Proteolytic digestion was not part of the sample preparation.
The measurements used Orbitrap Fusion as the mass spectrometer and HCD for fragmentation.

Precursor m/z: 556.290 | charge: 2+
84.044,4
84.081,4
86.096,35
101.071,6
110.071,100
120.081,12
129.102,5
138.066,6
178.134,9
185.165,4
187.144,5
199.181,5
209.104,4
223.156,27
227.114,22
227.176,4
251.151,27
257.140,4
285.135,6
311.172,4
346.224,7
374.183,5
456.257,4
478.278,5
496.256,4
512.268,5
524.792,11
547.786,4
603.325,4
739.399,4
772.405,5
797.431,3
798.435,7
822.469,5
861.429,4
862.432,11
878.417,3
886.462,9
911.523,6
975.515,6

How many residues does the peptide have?
9 residues long.

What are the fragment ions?
86.10 imm. L/I, 110.07 imm. H, 120.08 imm. F, 199.18 internal-LL-CO, 209.10 y2-H2O, 223.16 a2, 227.11 y2, 227.18 internal-LL, 251.15 b2, 257.14 internal-FH-CO, 285.14 internal-FH, 346.22 b3-H2O, 374.18 y3, 478.28 b4, 797.43 y7-CH4SO, 861.43 y7

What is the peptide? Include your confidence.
{"HLLNM(+15.99)IFHA": 0.99}

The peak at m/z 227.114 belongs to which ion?
The annotation at m/z 227.114 is y2, which stands for the last 2 residues (HA), charge 1+.

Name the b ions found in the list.
b2 and b4.

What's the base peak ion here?
You are looking at imm. H at m/z 110.071, which corresponds to the immonium ion of histidine.

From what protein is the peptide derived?
Protein O-mannosyl-transferase TMTC3 (TMTC3, Q6ZXV5), residues 93 to 101.